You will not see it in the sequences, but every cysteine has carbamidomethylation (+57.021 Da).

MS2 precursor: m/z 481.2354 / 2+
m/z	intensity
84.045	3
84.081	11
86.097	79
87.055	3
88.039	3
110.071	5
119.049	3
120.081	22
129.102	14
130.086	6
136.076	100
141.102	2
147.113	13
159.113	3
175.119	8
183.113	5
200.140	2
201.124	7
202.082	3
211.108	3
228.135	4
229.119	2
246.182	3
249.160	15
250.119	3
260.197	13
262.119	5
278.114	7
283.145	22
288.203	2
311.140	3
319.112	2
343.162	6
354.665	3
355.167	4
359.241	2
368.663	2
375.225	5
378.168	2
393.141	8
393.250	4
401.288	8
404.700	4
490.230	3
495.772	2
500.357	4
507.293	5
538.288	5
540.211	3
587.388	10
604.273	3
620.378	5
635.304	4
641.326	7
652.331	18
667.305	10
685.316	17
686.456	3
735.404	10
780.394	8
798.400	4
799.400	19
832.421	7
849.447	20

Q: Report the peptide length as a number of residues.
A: It contains 7 residues.

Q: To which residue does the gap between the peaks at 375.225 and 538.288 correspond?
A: The residue mass of tyrosine (Y) is 163.063, which matches the gap of 163.063.

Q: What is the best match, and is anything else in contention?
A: (ac)-E(pyro)RNYDLK [90%]

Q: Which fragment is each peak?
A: 84.081 = K-NH3 immonium, 86.097 = L/I immonium, 87.055 = N immonium, 88.039 = D immonium, 129.102 = y1-H2O, 130.086 = y1-NH3, 136.076 = Y immonium, 147.113 = y1, 201.124 = int. DL-CO, 229.119 = int. DL, 250.119 = int. NY-CO, 260.197 = y2, 278.114 = int. NY, 375.225 = y3, 393.141 = int. NYD, 538.288 = y4, 635.304 = y5-NH3, 652.331 = y5

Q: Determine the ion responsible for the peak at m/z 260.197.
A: At m/z 260.197 the ion is y2, which denotes the last 2 residues (LK), charge 1+.